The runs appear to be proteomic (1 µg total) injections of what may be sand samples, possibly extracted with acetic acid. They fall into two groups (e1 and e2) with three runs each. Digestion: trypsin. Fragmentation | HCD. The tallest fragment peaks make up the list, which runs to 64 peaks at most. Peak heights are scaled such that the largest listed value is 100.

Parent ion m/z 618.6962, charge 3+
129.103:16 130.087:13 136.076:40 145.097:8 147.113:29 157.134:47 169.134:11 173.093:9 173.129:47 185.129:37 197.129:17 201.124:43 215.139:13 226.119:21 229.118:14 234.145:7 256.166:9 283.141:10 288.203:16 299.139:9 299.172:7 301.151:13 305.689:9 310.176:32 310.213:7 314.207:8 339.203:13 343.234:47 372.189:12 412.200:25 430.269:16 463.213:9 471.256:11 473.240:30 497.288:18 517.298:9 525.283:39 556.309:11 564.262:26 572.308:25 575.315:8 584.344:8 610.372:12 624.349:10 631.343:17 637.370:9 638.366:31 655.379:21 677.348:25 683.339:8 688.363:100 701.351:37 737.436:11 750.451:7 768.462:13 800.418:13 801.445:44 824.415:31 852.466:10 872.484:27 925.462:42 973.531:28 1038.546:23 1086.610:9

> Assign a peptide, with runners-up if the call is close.
ALATQAVLLTALGNSSPVK (prob. 99%)

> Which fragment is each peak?
129.103 [y1-H2O] | 130.087 [y1-NH3] | 147.113 [y1] | 157.134 [a2] | 185.129 [b2] | 256.166 [b3] | 283.141 [internal ATQ-H2O] | 299.172 [internal QAV] | 301.151 [internal ATQ] | 339.203 [b4-H2O] | 343.234 [y3] | 372.189 [internal ATQA] | 430.269 [y4] | 517.298 [y5] | 556.309 [b6] | 631.343 [y6] | 637.370 [b7-H2O] | 655.379 [b7] | 688.363 [y7] | 750.451 [b8-H2O] | 768.462 [b8] | 801.445 [y8] | 872.484 [y9] | 973.531 [y10] | 1086.610 [y11]